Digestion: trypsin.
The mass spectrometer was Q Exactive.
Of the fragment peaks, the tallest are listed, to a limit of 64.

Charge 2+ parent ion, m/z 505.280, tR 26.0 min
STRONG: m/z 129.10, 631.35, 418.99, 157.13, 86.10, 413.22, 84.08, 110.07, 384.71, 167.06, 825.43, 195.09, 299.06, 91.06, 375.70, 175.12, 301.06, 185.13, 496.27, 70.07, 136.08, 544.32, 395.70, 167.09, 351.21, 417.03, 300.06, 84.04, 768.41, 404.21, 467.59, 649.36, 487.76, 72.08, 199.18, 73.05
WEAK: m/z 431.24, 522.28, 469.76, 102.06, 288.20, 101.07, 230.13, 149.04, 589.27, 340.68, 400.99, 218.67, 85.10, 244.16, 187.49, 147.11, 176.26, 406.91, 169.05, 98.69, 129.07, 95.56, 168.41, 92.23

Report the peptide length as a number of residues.
9 amino acid residues.

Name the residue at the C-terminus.
R, that is, arginine.

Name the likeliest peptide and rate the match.
ALGHSIQQR
Probability correct: 0.99

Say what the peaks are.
{"Q-17 immonium": 84.04, "L/I immonium": 86.10, "Q immonium": 101.07, "H immonium": 110.07, "a2": 157.13, "internal GH-28": 167.09, "y1": 175.12, "b2": 185.13, "internal GH": 195.09, "y6-18^2+": 375.70, "y6^2+": 384.71, "y7-18^2+": 404.21, "y7^2+": 413.22, "y3": 431.24, "y8^2+": 469.76, "precursor-18^2+": 496.27, "y4": 544.32, "y5": 631.35, "y6": 768.41, "y7": 825.43}

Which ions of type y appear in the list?
y1, y3, y4, y5, y6, y7 and y8.